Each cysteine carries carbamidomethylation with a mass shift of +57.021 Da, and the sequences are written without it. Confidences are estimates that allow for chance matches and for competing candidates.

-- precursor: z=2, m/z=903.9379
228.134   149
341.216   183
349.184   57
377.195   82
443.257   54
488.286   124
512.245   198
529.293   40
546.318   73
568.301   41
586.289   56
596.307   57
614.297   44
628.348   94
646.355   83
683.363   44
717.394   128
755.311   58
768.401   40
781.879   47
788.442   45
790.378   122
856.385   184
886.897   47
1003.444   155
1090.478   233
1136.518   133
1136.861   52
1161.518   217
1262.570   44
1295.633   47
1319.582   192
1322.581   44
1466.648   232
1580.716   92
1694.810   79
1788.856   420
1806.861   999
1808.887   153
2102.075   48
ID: INIFGTASFTNEYSSR, probability 99%
Matched intensity: 66%
Cleavages seen: 10 of 15
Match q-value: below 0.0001
From protein: TonB-dependent receptor (Fjoh_0545, A5FMJ2)
Protein's organism: Flavobacterium johnsoniae
Residues whose order the peaks leave open: I1-N2, T10-E12, S14-R16
Assignments: b2 (228.134), b3 (341.216), y3 (349.184), b4 (488.286), y4 (512.245), b6-H2O (628.348), b6 (646.355), b7 (717.394), y14++ (790.378), y7 (856.385), y8 (1003.444), y9 (1090.478), y10 (1161.518), y11 (1262.570), b12 (1295.633), y12 (1319.582), y13 (1466.648), parent (1806.861)

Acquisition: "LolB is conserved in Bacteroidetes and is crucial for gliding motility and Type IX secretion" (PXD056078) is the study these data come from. Sample origin: Flavobacterium johnsoniae. Proteins were proteolysed with trypsin. Instrument of acquisition: timsTOF Pro.